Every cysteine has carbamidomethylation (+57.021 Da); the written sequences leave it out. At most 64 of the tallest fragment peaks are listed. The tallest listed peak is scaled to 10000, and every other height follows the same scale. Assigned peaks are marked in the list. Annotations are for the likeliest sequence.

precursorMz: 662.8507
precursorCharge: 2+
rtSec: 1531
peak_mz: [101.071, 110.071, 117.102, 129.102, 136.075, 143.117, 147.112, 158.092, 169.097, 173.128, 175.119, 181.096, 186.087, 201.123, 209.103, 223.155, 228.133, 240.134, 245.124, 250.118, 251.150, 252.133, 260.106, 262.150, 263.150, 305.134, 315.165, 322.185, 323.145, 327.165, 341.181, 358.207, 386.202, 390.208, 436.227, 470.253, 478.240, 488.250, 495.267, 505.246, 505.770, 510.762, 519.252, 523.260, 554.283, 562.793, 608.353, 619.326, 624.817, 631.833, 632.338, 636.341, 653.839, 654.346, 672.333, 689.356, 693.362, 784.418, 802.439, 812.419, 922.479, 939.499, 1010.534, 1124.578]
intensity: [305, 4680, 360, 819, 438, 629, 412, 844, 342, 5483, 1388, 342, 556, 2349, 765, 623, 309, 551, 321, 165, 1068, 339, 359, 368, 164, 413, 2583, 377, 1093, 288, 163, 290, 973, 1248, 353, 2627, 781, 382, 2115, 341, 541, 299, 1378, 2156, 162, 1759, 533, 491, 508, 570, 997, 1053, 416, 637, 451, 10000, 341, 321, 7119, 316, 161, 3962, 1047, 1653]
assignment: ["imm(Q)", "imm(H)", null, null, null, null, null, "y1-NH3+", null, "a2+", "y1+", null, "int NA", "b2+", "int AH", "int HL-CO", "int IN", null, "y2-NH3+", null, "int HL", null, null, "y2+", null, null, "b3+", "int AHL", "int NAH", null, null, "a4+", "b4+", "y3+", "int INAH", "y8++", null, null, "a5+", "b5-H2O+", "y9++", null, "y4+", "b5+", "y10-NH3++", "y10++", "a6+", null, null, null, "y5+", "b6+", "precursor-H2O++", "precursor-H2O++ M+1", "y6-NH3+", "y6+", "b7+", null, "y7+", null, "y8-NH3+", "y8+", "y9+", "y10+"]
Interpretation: SINAHLGIEQSR
Probability correct: 99%
Modifications: none; Theoretical neutral mass: 1323.6895 Da; Precursor mass error: -2.0 ppm; Explained intensity: 87%; Cleavages seen: 10 of 11; Residues the ladder does not order: S1-I2

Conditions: Species: Homo sapiens. Conditions of this sample: run type: fraction series; strain: MHCC97H; material: cells; health: hepatocellular carcinoma; method: Q Exactive, data-dependent LC-MS/MS. MS2 fragmentation method: HCD.